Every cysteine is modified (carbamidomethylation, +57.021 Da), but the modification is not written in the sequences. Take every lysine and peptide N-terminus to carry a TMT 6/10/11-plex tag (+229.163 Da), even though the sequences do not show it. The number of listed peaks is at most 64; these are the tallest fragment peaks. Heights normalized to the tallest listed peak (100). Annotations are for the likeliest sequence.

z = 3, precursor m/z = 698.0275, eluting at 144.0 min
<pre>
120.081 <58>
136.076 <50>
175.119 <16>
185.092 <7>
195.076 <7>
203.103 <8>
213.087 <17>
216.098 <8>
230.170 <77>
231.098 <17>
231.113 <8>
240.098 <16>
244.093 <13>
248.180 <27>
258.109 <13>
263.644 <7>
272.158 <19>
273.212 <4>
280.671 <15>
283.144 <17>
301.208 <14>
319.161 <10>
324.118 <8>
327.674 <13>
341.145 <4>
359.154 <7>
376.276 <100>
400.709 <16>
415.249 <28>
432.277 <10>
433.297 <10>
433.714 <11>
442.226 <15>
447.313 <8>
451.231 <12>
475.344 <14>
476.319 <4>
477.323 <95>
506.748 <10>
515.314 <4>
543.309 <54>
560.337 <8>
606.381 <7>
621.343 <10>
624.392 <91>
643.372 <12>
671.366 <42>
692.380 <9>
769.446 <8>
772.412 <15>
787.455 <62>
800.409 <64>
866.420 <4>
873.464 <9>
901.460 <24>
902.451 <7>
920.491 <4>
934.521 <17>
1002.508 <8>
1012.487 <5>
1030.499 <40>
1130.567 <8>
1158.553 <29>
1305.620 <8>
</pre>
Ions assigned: y1 +K = 376.276, y2 +T = 477.323, y3 +F = 624.392, y4 +Y = 787.455, y5 +F = 934.521, b1 +A = 301.208, b2 +N = 415.249, b3 +Q = 543.309, b4 +Q = 671.366, b5 +E = 800.409, b6 +T = 901.460, b7 +E = 1030.499, b8 +Q = 1158.553, b9 +F = 1305.620, y3-H2O = 606.381, y4-H2O = 769.446, b7-H2O = 1012.487, a1 = 273.212, a3 = 515.314, a4 = 643.372, a5 = 772.412, a6 = 873.464, a7 = 1002.508, a8 = 1130.567, internal ET-CO = 203.103, internal ET-H2O = 213.087, internal ET = 231.098, internal QE-H2O = 240.098, internal QE = 258.109, internal QET-H2O = 341.145, internal QET = 359.154, imm(F) = 120.081, imm(Y) = 136.076, cleaved tag = 230.170
Plausible peptides:
* ANQQETEQFYFTK [very high, 99%]
Modified residues: only the fixed ones
Explained intensity: 75%
Bond coverage: 12 of 12
Source protein: SLIT-ROBO Rho GTPase-activating protein 2 (SRGAP2, O75044)
Position in protein: 441-453
Neutral mass: 2091.061 Da

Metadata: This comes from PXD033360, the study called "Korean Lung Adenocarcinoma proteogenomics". Organism: Homo sapiens. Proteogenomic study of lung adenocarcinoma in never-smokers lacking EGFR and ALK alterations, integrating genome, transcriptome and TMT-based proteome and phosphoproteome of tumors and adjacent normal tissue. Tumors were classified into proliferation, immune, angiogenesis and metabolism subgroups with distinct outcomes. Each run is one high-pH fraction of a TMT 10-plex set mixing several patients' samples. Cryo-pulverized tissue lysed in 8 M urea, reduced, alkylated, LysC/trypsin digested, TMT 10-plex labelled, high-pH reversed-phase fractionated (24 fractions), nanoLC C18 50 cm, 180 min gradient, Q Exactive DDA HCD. Experimental condition: material: lung tissue; clinical group: never-smoker lung adenocarcinoma without EGFR or ALK alteration; extract: tryptic peptides, high-pH reversed-phase fraction, global proteome; fraction: 12. Proteins were proteolysed with trypsin. The instrument in this experiment was Q Exactive; ions were fragmented by HCD.